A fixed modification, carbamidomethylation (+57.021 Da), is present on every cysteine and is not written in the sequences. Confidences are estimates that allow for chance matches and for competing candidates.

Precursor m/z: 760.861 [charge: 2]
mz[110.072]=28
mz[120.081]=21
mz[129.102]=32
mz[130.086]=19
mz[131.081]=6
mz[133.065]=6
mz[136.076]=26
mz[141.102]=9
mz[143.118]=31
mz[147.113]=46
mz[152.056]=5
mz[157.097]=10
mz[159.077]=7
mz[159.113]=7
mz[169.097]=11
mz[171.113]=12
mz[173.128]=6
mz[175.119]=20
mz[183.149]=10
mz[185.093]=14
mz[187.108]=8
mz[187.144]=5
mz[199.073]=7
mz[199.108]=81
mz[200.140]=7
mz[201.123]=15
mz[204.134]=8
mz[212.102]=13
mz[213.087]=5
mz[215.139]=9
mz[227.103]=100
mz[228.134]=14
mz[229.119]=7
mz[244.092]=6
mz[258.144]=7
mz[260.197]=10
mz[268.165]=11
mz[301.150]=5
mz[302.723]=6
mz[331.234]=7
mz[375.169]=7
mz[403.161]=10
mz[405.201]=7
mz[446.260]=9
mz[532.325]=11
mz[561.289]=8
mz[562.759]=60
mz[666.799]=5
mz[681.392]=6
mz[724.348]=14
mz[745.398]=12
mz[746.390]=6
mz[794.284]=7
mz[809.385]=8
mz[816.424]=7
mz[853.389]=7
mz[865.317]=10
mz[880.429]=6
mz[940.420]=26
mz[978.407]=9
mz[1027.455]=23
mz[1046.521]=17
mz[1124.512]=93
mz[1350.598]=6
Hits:
- GLPEPSSEYDDAIK	99%
Modified residues: none | Matched intensity: 63% | Organism: Caenorhabditis elegans
Peaks accounted for:
y1: 147.113
y2: 260.197
y3: 331.234
y4: 446.260
y5: 561.289
y6: 724.348
y7: 853.389
y8: 940.420
y9: 1027.455
y10: 1124.512
y10^2+: 562.759
y12: 1350.598
b2: 171.113
b3: 268.165
y1-H2O: 129.102
y1-NH3: 130.086
y12-H2O^2+: 666.799
a2: 143.118
PS-CO internal: 157.097
PS internal: 185.093
PE-CO internal: 199.108
PE internal: 227.103
imm(Y): 136.076

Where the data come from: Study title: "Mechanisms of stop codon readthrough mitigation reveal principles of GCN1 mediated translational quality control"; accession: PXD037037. Species in the dataset: Caenorhabditis elegans and Homo sapiens. Protein digestion was performed with trypsin. Peptides were fragmented with HCD and the spectra were recorded on Q Exactive HF.